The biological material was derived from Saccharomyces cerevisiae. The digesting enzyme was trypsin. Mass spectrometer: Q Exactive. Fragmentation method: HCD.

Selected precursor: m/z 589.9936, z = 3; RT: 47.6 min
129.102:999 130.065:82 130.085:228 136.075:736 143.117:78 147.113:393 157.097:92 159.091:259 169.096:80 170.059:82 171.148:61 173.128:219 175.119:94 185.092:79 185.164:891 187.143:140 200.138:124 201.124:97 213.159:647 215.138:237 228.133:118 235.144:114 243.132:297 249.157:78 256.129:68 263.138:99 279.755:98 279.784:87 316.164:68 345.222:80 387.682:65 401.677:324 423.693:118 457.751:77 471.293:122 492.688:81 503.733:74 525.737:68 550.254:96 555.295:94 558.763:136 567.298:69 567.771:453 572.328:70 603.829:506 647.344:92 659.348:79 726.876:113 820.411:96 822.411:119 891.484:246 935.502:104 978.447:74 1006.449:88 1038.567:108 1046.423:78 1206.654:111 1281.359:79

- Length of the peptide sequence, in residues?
  It has 15 residues.

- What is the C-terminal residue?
  Lysine, K.

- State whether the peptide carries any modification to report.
  No modifications to list.

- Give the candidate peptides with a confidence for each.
  VLVYSPAFYEKPNLK, confident

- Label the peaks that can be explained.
  147.113 y1 +K
471.293 y4 +PNL
891.484 y7 +YEK
1038.567 y8 +F
555.295 y9++ +A
1206.654 y10 +P
603.829 y10++
647.344 y11++ +S
213.159 b2 +VL
129.102 y1-H2O
130.085 y1-NH3
185.164 a2
256.129 int. SPA
316.164 int. PAF
136.075 Imm-Y